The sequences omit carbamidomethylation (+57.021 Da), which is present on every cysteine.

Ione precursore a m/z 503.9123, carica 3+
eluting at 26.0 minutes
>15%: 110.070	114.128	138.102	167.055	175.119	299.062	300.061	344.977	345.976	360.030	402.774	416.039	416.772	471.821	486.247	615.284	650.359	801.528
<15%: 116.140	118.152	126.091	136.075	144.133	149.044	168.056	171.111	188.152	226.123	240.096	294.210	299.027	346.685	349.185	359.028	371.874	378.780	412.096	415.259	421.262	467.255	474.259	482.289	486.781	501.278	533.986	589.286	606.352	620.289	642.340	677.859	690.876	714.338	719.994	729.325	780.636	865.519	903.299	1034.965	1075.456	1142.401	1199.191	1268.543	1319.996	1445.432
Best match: (me2)-HVAVTNMNEHSSR, 90%
Modifications: dimethylation on the N-terminus | Chemical formula: C61H100N22O21S | Precursor mass error: -0.2 ppm | Intensity explained: 20% | Measured neutral mass: 1508.715 Da
Fragment annotation: 175.119 y1 +R, 349.185 y3 +SS, 486.247 y4 +H, 615.284 y5 +E, 729.325 y6 +N, 1075.456 y9 +TNM, 650.359 b6, 138.102 a1, 110.070 imm. H

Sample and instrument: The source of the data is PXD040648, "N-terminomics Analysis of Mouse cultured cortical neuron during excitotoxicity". Sample source (organism): Mus musculus. Recorded for this sample: strain: C57BL/6; material: primary cortical neurons (embryonic, 7 days in vitro); medium: neurobasal medium with B27; extract: N-terminal peptide enrichment (TAILS); fraction: fraction 2. Protein digestion was performed with trypsin. Fragmentation: HCD; instrument: LTQ Orbitrap.